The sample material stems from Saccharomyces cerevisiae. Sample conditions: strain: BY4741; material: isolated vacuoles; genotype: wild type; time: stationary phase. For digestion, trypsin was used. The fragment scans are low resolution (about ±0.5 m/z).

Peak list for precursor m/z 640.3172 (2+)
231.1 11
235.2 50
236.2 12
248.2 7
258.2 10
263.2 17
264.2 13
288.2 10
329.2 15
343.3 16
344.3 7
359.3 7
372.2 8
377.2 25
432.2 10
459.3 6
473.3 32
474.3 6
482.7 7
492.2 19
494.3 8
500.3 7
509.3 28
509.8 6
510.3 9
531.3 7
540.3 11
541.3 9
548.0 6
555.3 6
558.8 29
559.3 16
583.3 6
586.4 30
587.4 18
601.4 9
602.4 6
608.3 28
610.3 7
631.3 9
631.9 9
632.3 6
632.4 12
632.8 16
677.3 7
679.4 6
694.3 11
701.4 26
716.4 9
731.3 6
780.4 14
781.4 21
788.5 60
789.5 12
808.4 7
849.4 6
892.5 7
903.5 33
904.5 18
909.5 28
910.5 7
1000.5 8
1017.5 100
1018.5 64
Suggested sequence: YVNDSDINALR
Assignment confidence: 0.99
Formula: C54H86N16O20; Calculated mass: 1278.6204 Da; Matched intensity: 58%; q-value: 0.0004; From protein: Guanine nucleotide-binding protein subunit beta (STE4, P18851); Protein positions: 267-277; Species: Saccharomyces cerevisiae; Neutral mass: 1278.620 Da
Assigned peaks: a2 at 235.2, b2 at 263.2, y2 at 288.2, b3 at 377.2, y4 at 473.3, b4 at 492.2, y9-H2O++ at 500.3, y9++ at 509.3, y10++ at 558.8, y5 at 586.4, precursor-H2O++ at 631.3, b6-NH3 at 677.3, b6 at 694.3, y6 at 701.4, y7 at 788.5, y7 13C at 789.5, y8 at 903.5, y8 13C at 904.5, y9-NH3 at 1000.5, y9 at 1017.5, y9 13C at 1018.5